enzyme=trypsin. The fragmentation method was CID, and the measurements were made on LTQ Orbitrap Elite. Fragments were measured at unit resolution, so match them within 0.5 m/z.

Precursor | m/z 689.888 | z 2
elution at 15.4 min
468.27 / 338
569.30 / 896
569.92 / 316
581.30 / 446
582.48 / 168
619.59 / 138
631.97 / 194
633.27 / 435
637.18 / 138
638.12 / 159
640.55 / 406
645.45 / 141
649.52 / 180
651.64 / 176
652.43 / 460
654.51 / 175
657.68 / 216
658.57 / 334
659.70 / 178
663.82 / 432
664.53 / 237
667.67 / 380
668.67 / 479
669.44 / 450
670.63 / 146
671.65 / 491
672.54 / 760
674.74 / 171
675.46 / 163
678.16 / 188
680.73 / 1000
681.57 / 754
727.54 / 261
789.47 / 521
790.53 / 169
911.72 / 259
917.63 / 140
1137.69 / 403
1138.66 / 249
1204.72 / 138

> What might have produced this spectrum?
LKGYQHAIGHVR (near certain)

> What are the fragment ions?
| m/z | ion |
|---|---|
| 680.73 | precursor-H2O^2 |
| 569.30 | y10^2 |
| 789.47 | y7 |
| 652.43 | y6 |
| 581.30 | y5 |
| 633.27 | y11^2 |
| 1137.69 | y10 |
| 468.27 | y4 |
| 727.54 | b6 |
| 911.72 | b8 |
| 1138.66 | y10 isotope |
| 790.53 | y7 isotope |
| 582.48 | y5 isotope |
| 917.63 | y8 |
| 1204.72 | b11 |

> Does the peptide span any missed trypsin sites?
1 (after K2).

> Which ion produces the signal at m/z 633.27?
The signal at m/z 633.27 is annotated y11^2: the last 11 residues (KGYQHAIGHVR), charge 2+.

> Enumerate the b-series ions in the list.
b6, b8 and b11.

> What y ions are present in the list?
y4, y5, y6, y7, y8, y10 and y11.